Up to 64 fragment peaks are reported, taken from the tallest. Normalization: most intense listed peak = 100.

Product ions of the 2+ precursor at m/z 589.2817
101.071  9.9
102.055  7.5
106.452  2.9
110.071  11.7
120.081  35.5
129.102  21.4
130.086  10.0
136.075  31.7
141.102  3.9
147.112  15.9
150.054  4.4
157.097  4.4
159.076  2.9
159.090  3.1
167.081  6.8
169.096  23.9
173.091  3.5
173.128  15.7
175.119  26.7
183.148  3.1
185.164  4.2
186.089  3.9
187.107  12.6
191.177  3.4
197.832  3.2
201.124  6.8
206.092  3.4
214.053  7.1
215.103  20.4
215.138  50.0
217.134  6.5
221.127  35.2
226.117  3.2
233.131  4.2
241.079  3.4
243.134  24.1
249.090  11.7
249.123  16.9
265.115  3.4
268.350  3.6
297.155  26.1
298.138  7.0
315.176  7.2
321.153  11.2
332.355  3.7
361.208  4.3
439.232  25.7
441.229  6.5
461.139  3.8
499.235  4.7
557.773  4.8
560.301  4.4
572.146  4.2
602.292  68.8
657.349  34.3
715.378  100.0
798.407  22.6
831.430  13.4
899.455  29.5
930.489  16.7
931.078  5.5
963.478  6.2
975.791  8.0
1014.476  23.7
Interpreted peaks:
| m/z | ion |
|---|---|
| 175.119 | y1 |
| 439.232 | y3 |
| 602.292 | y4 |
| 715.378 | y5 |
| 215.103 | b2 |
| 321.153 | y2-NH3 |
| 298.138 | b3-H2O |
| 187.107 | a2 |
| 136.075 | immonium Y |
Suggested sequence: VDTM[Oxidation]LYTYR
ID confidence: 99%
Chemical formula: C52H80N12O17S | Error: +0.3 ppm | Bonds covered: 5 of 8 | Stretches of unproven order: V1-D2, T3-M4, T7-Y8

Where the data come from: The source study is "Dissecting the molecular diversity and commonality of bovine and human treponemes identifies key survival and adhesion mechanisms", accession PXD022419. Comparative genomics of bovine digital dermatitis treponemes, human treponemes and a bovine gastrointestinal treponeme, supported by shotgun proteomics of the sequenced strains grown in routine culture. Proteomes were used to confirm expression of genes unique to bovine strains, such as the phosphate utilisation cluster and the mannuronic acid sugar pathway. For digestion, trypsin was used. These spectra were measured on Q Exactive.